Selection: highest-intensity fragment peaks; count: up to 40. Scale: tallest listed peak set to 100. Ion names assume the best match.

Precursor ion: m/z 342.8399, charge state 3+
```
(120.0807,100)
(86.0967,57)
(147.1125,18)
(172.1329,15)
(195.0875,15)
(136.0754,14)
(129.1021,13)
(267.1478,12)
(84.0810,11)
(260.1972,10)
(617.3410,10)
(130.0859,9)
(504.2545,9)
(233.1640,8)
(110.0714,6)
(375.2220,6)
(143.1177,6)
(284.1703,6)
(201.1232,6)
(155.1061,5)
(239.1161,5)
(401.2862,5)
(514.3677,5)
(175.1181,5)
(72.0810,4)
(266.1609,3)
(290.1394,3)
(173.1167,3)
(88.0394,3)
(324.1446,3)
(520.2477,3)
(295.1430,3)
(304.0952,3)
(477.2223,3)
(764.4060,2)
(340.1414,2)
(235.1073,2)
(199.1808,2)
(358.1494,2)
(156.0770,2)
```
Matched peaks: 147.1125: y1; 260.1972: y2; 375.2220: y3; 195.0875: b2; 129.1021: y1-H2O; 130.0859: y1-NH3; 324.1446: b3-H2O; 84.0810: imm K-NH3; 86.0967: imm L/I; 88.0394: imm D; 110.0714: imm H; 120.0807: imm F; 136.0754: imm Y
Hits:
1. GHFYFDLK | almost certain, 98%
PTMs: none
Monoisotopic mass: 1025.4971 Da
Error: +0.8 ppm
Cleavages seen: 4 of 7
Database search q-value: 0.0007
Neutral mass: 1025.498 Da
Order not shown by the fragments: G1-H2, F3-F5

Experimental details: The sample comes from Maribacter sp. MAR_2009_72. The study asks how particle-associated Maribacter strains degrade laminarin without a canonical polysaccharide utilization locus. Maribacter sp. MAR_2009_72 was grown on limiting casamino acids alone or with added laminarin, glucose or galactose, in triplicate cultures, and whole-cell proteomes were compared. Recorded for this sample: strain: MAR_2009_72 (DSM 29384); material: cells; medium: HaHa_100V with 0.3 g/L casamino acids; treatment: galactose; dose: 2 g/L; time: harvest at OD600 0.25. Digestion was done with trypsin. The mass spectrometer used was Q Exactive HF, with HCD as the fragmentation method.